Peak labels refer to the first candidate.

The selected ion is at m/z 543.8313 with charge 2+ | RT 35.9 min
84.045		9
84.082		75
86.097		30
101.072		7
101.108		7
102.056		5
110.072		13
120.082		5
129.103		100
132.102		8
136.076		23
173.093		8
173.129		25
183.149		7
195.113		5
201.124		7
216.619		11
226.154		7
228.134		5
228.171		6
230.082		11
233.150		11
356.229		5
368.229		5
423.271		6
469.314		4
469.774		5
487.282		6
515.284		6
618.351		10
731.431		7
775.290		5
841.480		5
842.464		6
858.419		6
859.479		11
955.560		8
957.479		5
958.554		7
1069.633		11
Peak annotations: imm(E-H2O) at 84.045; imm(K-NH3) at 84.082; imm(L/I) at 86.097; imm(Q) at 101.072; a1 at 101.108; imm(E) at 102.056; y1 at 132.102; b4-H2O^2 at 226.154; b2 at 228.171; y2 at 233.150; b3 at 356.229; b4 at 469.314; b8-NH3^2 at 469.774; y5 at 618.351; y6 at 731.431; y7-H2O at 841.480; y7-NH3 at 842.464; b8 at 955.560; y8 at 958.554
Best match: KVQIKQETI
Probability: 99%
Close rivals: nothing close
Mods: none; Monoisotopic mass: 1085.6445 Da; Bond coverage: 6 of 8; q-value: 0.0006; Neutral mass: 1085.648 Da; Order not fixed by the main ion series: K5-E7

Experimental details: The sample was taken from Homo sapiens. Sample details: extract: MHC class I immunoprecipitated peptides. No protease was added before measurement. Acquisition was done on orbitrap.